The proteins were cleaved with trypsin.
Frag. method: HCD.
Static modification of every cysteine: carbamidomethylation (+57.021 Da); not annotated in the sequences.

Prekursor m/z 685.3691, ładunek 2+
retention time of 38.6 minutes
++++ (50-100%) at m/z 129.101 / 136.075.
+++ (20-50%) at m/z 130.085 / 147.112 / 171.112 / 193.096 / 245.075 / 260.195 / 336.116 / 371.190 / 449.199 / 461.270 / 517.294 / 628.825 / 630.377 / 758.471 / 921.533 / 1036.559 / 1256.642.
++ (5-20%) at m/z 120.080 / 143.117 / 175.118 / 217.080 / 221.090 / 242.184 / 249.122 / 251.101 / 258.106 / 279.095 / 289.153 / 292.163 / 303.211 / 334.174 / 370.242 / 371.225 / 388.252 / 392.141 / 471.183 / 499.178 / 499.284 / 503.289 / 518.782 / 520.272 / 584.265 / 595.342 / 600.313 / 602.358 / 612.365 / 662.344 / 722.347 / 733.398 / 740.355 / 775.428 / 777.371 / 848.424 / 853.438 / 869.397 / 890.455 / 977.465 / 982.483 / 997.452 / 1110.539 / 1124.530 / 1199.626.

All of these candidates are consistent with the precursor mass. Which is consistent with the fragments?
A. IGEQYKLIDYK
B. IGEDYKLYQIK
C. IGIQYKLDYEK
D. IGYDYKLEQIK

Answer: D, IGYDYKLEQIK.

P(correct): 0.99
Peak assignments: 129.10 -> y_1-H2O, 130.09 -> y_1-NH3, 136.08 -> Y immonium, 143.12 -> a_2, 147.11 -> y_1, 171.11 -> b_2, 193.10 -> internal-GY-CO, 221.09 -> internal-GY, 242.18 -> y_2-H2O, 251.10 -> internal-YD-CO, 258.11 -> internal-EQ, 260.20 -> y_2, 279.10 -> internal-YD, 292.16 -> internal-YK, 334.17 -> b_3, 336.12 -> internal-GYD, 370.24 -> y_3-H2O, 371.19 -> internal-LEQ, 371.23 -> y_3-NH3, 388.25 -> y_3, 449.20 -> b_4, 461.27 -> y_7++, 499.18 -> internal-GYDY, 499.28 -> y_4-H2O, 517.29 -> y_4, 518.78 -> y_8++, 520.27 -> internal-DYKL, 600.31 -> y_9++, 612.37 -> y_5-H2O, 628.83 -> y_10++, 630.38 -> y_5, 722.35 -> b_6-H2O, 740.36 -> b_6, 758.47 -> y_6, 853.44 -> b_7, 921.53 -> y_7, 982.48 -> b_8, 1036.56 -> y_8, 1110.54 -> b_9, 1199.63 -> y_9, 1256.64 -> y_10